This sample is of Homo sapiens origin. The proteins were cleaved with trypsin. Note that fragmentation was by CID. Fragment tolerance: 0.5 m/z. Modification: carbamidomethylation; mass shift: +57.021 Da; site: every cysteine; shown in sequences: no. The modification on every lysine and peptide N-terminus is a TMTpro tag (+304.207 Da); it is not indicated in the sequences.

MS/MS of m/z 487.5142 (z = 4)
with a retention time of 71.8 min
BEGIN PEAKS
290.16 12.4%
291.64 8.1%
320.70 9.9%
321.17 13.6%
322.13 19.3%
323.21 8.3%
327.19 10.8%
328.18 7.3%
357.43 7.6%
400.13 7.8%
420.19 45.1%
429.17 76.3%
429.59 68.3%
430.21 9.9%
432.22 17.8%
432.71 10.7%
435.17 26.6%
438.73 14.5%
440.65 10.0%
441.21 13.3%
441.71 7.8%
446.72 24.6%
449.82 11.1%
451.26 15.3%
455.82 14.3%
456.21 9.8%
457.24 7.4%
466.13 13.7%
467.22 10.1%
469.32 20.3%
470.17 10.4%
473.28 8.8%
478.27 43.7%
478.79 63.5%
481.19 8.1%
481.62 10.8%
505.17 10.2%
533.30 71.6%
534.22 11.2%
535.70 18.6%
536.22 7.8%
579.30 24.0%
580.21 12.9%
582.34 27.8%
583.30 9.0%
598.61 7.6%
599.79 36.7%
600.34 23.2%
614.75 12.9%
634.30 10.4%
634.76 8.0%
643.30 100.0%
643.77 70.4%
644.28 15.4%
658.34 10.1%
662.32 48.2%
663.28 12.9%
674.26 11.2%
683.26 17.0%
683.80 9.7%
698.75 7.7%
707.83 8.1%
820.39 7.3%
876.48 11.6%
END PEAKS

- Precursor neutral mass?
  Neutral mass = 4 × (m/z − 1.00728) = 1946.028 Da.

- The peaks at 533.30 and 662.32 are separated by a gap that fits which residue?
  A gap of 129.02 fits glutamate (E), residue mass 129.04.

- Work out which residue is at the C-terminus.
  That is arginine (R).

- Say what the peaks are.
  y11²⁺ at 643.30, y11³⁺ at 429.17, b2 at 533.30, b3 at 662.32, b1 at 420.19, y10²⁺ at 599.79, y4 at 582.34, y3 at 435.17, y2 at 322.13, y8²⁺ at 535.70, b10²⁺ at 683.26, b3 13C at 663.28, b9²⁺ at 614.75, b2 13C at 534.22, a3 or y11-H2O²⁺ at 634.30, y4 13C at 583.30, y12²⁺ at 707.83, y10³⁺ at 400.13, y12-H2O²⁺ at 698.75, y6 at 820.39

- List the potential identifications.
  1) DLESGAHLTHFLFR (0.99)

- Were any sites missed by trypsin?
  It has none.

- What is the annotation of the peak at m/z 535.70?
  What appears at m/z 535.70 is y8²⁺, namely the last 8 residues (HLTHFLFR), charge 2+.

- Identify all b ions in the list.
  b1, b2, b3, b9 and b10.

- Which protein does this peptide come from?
  25-hydroxyvitamin D-1 alpha hydroxylase, mitochondrial (CYP27B1, O15528), residues 286 to 299.